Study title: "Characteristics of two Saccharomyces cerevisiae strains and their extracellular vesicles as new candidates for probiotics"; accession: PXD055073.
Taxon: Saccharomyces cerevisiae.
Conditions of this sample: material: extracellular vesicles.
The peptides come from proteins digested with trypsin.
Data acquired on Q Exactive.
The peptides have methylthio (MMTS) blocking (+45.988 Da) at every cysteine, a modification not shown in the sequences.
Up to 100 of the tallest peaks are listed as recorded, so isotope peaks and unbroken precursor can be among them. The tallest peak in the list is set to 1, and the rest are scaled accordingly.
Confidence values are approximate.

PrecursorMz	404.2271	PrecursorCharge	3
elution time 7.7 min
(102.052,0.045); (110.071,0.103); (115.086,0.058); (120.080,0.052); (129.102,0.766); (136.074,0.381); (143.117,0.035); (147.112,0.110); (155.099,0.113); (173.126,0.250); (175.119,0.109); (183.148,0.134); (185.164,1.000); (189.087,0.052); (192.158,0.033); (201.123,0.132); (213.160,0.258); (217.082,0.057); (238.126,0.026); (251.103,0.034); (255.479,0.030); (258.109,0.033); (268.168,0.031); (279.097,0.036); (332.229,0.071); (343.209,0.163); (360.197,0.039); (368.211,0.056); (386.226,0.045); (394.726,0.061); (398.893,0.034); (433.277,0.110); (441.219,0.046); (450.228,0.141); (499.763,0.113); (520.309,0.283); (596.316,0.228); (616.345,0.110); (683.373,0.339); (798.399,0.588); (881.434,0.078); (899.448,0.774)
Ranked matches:
* VIVTDYSTGKK (confidence 99%)
Chemical formula: C54H91N13O18; Matched intensity: 75%; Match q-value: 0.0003; Organism: Saccharomyces cerevisiae; Measured neutral mass: 1209.659 Da; Residues the ladder does not order: V1-I2, G9-K10
Assigned peaks: 147.11 is y1 +K, 332.23 is y3 +GK, 433.28 is y4 +T, 520.31 is y5 +S, 683.37 is y6 +Y, 798.40 is y7 +D, 899.45 is y8 +T, 450.23 is y8++, 499.76 is y9++ +V, 213.16 is b2 +VI, 129.10 is y1-H2O, 881.43 is y8-H2O, 441.22 is y8-H2O++, 185.16 is a2, 189.09 is internal-ST, 201.12 is internal-VT, 217.08 is internal-TD, 251.10 is internal-YS, 279.10 is internal-DY, 136.07 is imm. Y